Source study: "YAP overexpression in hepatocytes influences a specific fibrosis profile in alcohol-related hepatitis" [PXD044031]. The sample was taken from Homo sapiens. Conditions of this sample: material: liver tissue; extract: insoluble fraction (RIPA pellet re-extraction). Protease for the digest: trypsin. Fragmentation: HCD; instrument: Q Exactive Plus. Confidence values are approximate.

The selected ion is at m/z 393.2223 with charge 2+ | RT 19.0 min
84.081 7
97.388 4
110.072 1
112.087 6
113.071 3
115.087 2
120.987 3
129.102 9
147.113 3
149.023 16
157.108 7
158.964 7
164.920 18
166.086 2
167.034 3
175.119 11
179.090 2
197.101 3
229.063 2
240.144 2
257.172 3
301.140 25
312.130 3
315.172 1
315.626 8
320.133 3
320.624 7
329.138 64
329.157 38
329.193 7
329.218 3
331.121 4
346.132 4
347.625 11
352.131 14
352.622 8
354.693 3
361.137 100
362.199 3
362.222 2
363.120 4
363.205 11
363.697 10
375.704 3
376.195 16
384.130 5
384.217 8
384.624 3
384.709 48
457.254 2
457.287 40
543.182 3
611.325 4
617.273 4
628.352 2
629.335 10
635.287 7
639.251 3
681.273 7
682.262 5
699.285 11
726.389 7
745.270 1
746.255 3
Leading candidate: RGDKGPR (prob. 95%)
Modified residues: none; Calculated monoisotopic mass: 784.4304 Da; Intensity explained: 30%; Backbone bonds with an ion: 4 of 6; Protein: Collagen alpha-3(VI) chain (COL6A3, P12111); Species: Homo sapiens; Observed mass: 784.430 Da; Stretches of unproven order: G2-D3, G5-P6
Labelled peaks: 84.08 -> imm(K-17), 112.09 -> imm(R-17), 157.11 -> y1-18, 175.12 -> y1, 197.10 -> b2-17, 312.13 -> b3-17, 315.17 -> y6(2+), 329.16 -> b3, 329.19 -> y3, 384.22 -> precursor-18(2+), 384.71 -> precursor-17(2+), 457.25 -> b4, 457.29 -> y4, 611.33 -> b6, 629.34 -> y6